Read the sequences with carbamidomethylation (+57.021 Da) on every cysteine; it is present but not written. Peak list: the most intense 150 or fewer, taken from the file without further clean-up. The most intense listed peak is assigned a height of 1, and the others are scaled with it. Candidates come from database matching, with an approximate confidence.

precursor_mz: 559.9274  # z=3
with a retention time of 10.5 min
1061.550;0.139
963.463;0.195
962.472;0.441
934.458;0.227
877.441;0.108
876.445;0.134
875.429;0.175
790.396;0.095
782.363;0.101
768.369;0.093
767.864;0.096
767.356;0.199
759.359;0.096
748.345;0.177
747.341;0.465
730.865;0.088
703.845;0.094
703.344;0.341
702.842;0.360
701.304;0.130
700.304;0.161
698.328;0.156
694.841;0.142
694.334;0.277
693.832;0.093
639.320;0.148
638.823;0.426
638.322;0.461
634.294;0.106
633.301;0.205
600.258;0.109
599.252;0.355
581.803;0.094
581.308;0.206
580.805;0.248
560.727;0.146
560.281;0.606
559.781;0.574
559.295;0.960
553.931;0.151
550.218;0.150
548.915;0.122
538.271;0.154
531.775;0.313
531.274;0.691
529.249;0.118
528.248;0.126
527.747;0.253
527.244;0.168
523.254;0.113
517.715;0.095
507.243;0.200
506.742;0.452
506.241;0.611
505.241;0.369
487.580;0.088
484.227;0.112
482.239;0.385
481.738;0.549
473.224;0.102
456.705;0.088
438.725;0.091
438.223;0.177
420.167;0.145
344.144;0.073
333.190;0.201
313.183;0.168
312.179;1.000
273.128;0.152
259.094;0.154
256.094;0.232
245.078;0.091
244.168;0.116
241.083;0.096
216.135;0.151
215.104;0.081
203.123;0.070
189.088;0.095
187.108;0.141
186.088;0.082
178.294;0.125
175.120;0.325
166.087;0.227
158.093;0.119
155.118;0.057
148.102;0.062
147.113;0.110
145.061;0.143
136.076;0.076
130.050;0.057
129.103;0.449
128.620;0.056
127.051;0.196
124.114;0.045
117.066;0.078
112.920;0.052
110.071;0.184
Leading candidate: GSEEDVVSKNQGDSAR, 0.99
PTMs: none
Chemical formula: C65H108N22O30
Theoretical neutral mass: 1676.7602 Da
Precursor error: +0.1 ppm
Cleavages seen: 12 of 15
Peak labels:
| m/z | ion |
|---|---|
| 117.066 | a(2) |
| 127.051 | b(2)-H2O |
| 145.061 | b(2) |
| 158.093 | y(1)-NH3 |
| 175.120 | y(1) |
| 186.088 | internal-QG |
| 187.108 | internal-VS |
| 215.104 | internal-DV |
| 216.135 | internal-SK |
| 241.083 | internal-EE-H2O |
| 245.078 | internal-ED |
| 256.094 | b(3)-H2O |
| 259.094 | internal-EE |
| 333.190 | y(3) |
| 438.223 | y(8)++ |
| 438.725 | y(8)++ 13C |
| 473.224 | y(9)-NH3++ |
| 481.738 | y(9)++ |
| 482.239 | y(9)++ 13C |
| 505.241 | y(5) |
| 523.254 | b(10)++ |
| 531.274 | y(10)++ |
| 531.775 | y(10)++ 13C |
| 553.931 | precursor-H2O+++ |
| 580.805 | y(11)++ |
| 581.308 | y(11)++ 13C |
| 633.301 | y(6) |
| 638.322 | y(12)++ |
| 638.823 | y(12)++ 13C |
| 639.320 | y(12)++ 13C2 |
| 693.832 | y(13)-H2O++ |
| 694.334 | y(13)-NH3++ |
| 694.841 | y(13)-NH3++ 13C |
| 702.842 | y(13)++ |
| 703.344 | y(13)++ 13C |
| 703.845 | y(13)++ 13C2 |
| 747.341 | y(7) |
| 748.345 | y(7) 13C |
| 767.356 | y(14)++ |
| 767.864 | y(14)++ 13C |
| 768.369 | y(14)++ 13C2 |
| 875.429 | y(8) |
| 962.472 | y(9) |
| 1061.550 | y(10) |

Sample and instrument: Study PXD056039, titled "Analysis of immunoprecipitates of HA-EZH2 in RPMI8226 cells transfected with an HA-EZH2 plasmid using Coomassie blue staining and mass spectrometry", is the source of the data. Sampled organism(s): Homo sapiens. Sample conditions: strain: RPMI8226; material: myeloma cell line immunoprecipitate; genotype: transfected with HA-EZH2 plasmid; treatment: anti-HA immunoprecipitation (bait HA-EZH2); extract: anti-HA immunoprecipitate, SDS-PAGE gel band, trypsin digest. enzyme=trypsin. The spectra come from LTQ Orbitrap, and fragmentation was by HCD.